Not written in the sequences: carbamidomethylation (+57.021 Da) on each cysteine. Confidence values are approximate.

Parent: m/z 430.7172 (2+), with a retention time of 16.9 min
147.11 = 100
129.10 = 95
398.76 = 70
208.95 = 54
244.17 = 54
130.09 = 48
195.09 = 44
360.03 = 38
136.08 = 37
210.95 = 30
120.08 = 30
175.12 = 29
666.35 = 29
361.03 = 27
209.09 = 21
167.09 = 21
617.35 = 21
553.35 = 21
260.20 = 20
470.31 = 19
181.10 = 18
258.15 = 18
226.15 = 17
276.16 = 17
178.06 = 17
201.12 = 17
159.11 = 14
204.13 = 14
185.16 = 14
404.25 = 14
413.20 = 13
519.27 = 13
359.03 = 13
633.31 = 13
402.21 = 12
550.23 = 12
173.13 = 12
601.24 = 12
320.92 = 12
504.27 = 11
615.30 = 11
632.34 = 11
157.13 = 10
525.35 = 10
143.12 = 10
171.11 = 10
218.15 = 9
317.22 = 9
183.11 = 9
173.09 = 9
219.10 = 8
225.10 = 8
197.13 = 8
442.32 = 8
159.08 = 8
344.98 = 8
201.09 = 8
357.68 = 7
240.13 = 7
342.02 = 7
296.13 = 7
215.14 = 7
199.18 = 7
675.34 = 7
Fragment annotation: 147.11 y(1); 260.20 y(2); 317.22 y(3); 404.25 y(4); 666.35 y(6); 402.21 y(7)²⁺; 195.09 b(2); 601.24 b(6); 129.10 y(1)-H2O; 130.09 y(1)-NH3; 167.09 a(2); 240.13 int(SGL-H2O); 258.15 int(SGL); 120.08 imm F
What it could be:
1. GHFDSGLK: 0.99
Mods: none; Formula: C38H57N11O12; Calculated mass: 859.4188 Da; Bonds covered: 6 of 7; Stretches of unproven order: F3-D4

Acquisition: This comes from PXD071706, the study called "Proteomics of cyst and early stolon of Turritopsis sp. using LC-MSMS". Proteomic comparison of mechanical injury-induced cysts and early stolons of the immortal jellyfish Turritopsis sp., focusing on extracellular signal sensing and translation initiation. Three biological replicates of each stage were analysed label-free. Recorded for this sample: organism: Turritopsis sp; material: cyst; treatment: mechanical injury. The digesting enzyme was trypsin. The instrument was LTQ Orbitrap, and the fragmentation method was HCD.